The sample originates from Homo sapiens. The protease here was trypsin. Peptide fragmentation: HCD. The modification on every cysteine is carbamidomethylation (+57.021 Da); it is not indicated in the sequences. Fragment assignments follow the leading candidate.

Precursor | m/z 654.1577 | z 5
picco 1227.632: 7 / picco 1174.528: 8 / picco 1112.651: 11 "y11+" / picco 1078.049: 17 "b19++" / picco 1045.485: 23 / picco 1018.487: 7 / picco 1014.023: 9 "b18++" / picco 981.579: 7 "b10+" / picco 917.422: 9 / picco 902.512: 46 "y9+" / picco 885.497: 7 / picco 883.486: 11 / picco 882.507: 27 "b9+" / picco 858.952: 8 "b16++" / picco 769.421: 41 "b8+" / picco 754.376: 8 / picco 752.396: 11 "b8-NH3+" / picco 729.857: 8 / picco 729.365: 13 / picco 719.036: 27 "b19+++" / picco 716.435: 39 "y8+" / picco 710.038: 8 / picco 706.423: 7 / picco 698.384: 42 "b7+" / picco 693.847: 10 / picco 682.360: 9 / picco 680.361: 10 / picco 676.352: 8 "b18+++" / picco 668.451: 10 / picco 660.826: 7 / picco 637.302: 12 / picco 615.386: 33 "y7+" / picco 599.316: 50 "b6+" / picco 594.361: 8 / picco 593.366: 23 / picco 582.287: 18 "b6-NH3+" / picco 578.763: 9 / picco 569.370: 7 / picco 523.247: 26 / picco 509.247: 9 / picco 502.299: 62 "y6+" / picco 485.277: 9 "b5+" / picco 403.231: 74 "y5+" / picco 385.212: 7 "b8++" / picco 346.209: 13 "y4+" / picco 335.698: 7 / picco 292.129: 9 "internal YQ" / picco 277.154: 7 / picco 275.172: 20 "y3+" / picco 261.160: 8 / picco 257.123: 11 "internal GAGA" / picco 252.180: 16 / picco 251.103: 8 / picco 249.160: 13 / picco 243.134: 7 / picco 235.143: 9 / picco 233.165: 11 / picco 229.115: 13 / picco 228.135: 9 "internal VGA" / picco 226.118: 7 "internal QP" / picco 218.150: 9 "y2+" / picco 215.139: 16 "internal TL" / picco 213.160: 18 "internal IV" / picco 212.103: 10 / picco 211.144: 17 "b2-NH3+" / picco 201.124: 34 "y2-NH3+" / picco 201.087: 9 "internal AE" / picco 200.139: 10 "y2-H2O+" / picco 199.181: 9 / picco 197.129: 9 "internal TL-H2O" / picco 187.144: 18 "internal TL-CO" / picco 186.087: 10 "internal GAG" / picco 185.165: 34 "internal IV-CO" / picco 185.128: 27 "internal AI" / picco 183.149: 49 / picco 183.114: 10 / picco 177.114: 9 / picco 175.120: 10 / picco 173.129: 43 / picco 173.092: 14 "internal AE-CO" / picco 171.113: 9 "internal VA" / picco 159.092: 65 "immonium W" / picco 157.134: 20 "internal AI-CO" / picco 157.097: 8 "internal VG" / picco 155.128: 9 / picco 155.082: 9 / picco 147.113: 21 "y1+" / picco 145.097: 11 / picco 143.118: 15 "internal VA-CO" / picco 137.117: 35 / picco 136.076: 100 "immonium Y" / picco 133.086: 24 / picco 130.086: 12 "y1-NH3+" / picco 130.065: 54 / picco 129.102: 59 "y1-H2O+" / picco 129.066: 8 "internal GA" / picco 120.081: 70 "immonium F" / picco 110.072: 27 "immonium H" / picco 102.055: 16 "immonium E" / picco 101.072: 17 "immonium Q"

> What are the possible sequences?
KVGAENVAIVEPSERHFYQPIWTLVGAGAK
Chance of being right: 99%
Alternative assignments: none close

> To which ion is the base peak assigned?
It is immonium Y at m/z 136.076: the immonium ion of tyrosine.